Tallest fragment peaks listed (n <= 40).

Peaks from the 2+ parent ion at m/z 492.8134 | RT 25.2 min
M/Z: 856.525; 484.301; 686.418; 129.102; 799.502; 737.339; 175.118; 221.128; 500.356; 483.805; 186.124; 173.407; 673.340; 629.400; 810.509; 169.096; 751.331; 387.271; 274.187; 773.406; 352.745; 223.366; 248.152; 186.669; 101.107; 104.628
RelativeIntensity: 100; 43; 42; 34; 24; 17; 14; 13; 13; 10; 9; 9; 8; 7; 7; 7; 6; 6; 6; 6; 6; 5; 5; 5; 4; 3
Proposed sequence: KGIGELIVR - 99%
Modified residues: none
Theoretical neutral mass: 983.6128 Da
Precursor error: -0.5 ppm
Share of listed intensity explained: 71%
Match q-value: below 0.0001
From protein: Branched-chain-amino-acid aminotransferase (ilvE1, A0A0D8FYM5)
Species: Ferrimicrobium acidiphilum
Measured neutral mass: 983.612 Da
Stretches of unproven order: none
Fragment matches: y1+ (175.118) | y2+ (274.187) | y3+ (387.271) | y4+ (500.356) | y5+ (629.400) | y6+ (686.418) | y7+ (799.502) | y8+ (856.525) | b2+ (186.124) | b8+ (810.509) | b2-NH3+ (169.096) | a1+ (101.107) | precursor-H2O++ (483.805) | precursor-NH3++ (484.301)

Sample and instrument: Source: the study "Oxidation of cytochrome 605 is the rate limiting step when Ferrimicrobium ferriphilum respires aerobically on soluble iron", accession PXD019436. The sample material stems from Ferrimicrobium acidiphilum DSM 19497. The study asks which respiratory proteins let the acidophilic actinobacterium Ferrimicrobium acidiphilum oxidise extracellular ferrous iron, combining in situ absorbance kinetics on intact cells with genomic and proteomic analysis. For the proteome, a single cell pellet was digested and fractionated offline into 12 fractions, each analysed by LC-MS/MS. Cells lysed in 1% SDS with sonication, reduced with TCEP, alkylated with iodoacetamide, chloroform-methanol precipitated, trypsin digested, SepPak cleaned, basic reverse phase fractionated into 12 fractions; nano C18 LC on Orbitrap Fusion, DDA HCD. Conditions of this sample: strain: DSM 19497; material: cells. The proteins underwent trypsin digestion. Fragmentation: HCD; instrument: Orbitrap Fusion.